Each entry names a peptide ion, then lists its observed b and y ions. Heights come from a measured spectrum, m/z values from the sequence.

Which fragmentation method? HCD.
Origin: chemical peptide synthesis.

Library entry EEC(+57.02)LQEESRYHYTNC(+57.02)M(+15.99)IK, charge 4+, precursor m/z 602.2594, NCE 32
147.113 44 y1+
259.092 24 b2+
260.197 18 y2+
419.123 9 b3+
473.212 9 y7++
539.910 24 y12+++
541.742 18 y8++
567.263 18 y4+
582.924 53 y13+++
613.925 53 b14+++
625.610 94 y14+++
663.305 100 y15+++
681.306 41 y5+
716.648 79 y16+++
744.840 47 y11++
782.354 74 y6+
809.361 44 y12++
873.882 94 y13++
937.912 74 y14++
945.417 50 y7+

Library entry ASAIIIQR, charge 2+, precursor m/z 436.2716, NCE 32
159.076 13 b2+
175.119 11 y1+
230.114 7 b3+
303.178 11 y2+
321.719 1 y5++
343.198 7 b4+
416.262 45 y3+
529.346 100 y4+
642.430 42 y5+
713.467 34 y6+
800.499 8 y7+

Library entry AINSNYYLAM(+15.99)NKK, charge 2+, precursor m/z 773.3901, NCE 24
147.113 9 y1+
185.128 12 b2+
299.171 21 b3+
386.203 11 b4+
607.323 26 y5+
624.308 11 y10++
663.310 22 b6+
681.330 100 y11++
720.407 23 y6+
737.872 11 y12++
826.373 12 b7+
883.471 47 y7+
1046.534 35 y8+
1160.577 21 y9+
1247.609 21 y10+
1361.652 16 y11+

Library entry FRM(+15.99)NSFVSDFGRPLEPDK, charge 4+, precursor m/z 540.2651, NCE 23
147.113 1 y1+
326.647 9 b5++
359.193 4 y3+
400.181 10 b6++
420.879 4 y11+++
449.716 8 b7++
453.902 6 y12+++
456.251 4 y8++
493.232 2 b8++
502.924 2 y13+++
529.785 15 y9++
550.745 1 b9++
565.255 2 b4+
587.299 14 y10++
630.815 100 y11++
652.287 8 b5+
680.349 59 y12++
753.883 14 y13++
799.356 15 b6+
898.424 3 b7+

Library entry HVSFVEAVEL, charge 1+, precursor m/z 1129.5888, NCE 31
237.135 90 b2+
324.167 22 b3+
471.235 46 b4+
570.303 62 b5+
699.346 57 b6+
770.383 100 b7+
869.452 62 b8+
998.494 36 b9+

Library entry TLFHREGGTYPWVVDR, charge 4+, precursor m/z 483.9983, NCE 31
175.119 45 y1+
195.111 2 y3++
215.139 16 b2+
244.645 2 y4++
290.146 16 y2+
362.207 2 b3+
386.211 8 y6++
389.214 93 y3+
449.730 6 b8++
488.283 100 y4+
500.254 41 b9++
581.786 57 b10++
630.312 14 b11++
655.367 2 b5+
674.362 26 y5+
723.352 4 b12++
771.415 6 y6+
999.501 12 b9+
1162.564 12 b10+

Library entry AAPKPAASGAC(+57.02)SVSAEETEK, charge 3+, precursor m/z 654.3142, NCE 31
143.081 14 b2+
147.113 5 y1+
240.134 4 b3+
276.155 4 y2+
368.229 1 b4+
376.208 9 b9++
377.203 14 y3+
411.727 13 b10++
465.282 7 b5+
491.742 2 b11++
506.246 10 y4+
535.258 2 b12++
536.319 3 b6+
570.248 4 y10++
607.356 4 b7+
628.309 1 b14++
635.288 15 y5+
694.388 4 b8+
706.325 24 y6+
751.410 26 b9+
793.357 100 y7+
797.357 5 y16++
822.447 23 b10+
892.426 23 y8+
909.931 2 y18++
979.458 31 y9+
982.477 3 b11+
1069.510 3 b12+
1139.489 11 y10+

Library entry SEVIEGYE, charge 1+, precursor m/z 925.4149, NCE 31
148.060 11 y1+
217.082 71 b2+
311.124 13 y2+
316.150 100 b3+
368.145 6 y3+
429.234 14 b4+
497.188 8 y4+
558.277 3 b5+
610.272 3 y5+
615.298 4 b6+

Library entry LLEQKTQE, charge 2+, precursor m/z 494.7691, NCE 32
148.060 26 y1+
227.175 84 b2+
276.119 13 y2+
356.218 7 b3+
377.167 19 y3+
438.227 6 y7++
484.277 3 b4+
505.262 85 y4+
612.372 2 b5+
633.320 54 y5+
713.419 6 b6+
762.363 100 y6+
841.478 3 b7+
875.447 33 y7+

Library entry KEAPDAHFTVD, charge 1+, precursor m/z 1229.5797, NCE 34
233.113 5 y2+
258.145 3 b2+
329.182 9 b3+
481.229 5 y4+
541.262 22 b5+
612.299 26 b6+
618.288 44 y5+
689.325 28 y6+
749.358 100 b7+
804.352 3 y7+
896.426 81 b8+
901.405 40 y8+
972.442 29 y9+
997.474 38 b9+
1096.542 49 b10+
1101.485 4 y10+

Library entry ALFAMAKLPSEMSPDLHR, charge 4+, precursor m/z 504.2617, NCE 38
175.119 38 y1+
185.128 31 b2+
213.135 4 y3++
270.648 1 y4++
312.178 19 y2+
319.174 41 y5++
332.197 12 b3+
362.690 8 y6++
403.234 4 b4+
425.262 73 y3+
428.211 2 y7++
534.274 1 b5+
540.289 38 y4+
584.774 7 y10++
637.342 100 y5+
641.316 2 y11++
705.364 1 y12++
724.374 52 y6+
855.414 25 y7+
984.457 10 y8+
1071.489 13 y9+
1168.542 41 y10+
1281.626 5 y11+

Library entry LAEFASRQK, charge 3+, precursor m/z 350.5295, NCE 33
147.113 12 y1+
185.128 11 b2+
259.656 4 y4++
275.171 4 y2+
295.174 10 y5++
368.709 18 y6++
431.272 7 y3+
433.230 4 y7++
461.239 25 b4+
468.749 2 y8++
518.305 54 y4+
589.342 100 y5+
736.410 65 y6+
865.453 4 y7+

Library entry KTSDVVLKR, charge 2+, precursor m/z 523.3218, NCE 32
175.119 55 y1+
230.150 11 b2+
408.751 6 y7++
416.298 10 y3+
432.209 6 b4+
459.274 8 y8++
531.277 5 b5+
614.435 17 y5+
729.462 11 y6+
816.494 79 y7+
871.525 9 b8+
917.541 100 y8+

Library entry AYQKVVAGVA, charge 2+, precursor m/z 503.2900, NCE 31
189.123 15 y2+
235.108 17 b2+
246.145 3 y3+
317.182 4 y4+
363.166 8 b3+
409.232 6 b8++
416.250 2 y5+
491.261 5 b4+
590.330 12 b5+
643.414 10 y7+
689.398 15 b6+
760.435 8 b7+
771.472 17 y8+
817.457 100 b8+
916.525 9 b9+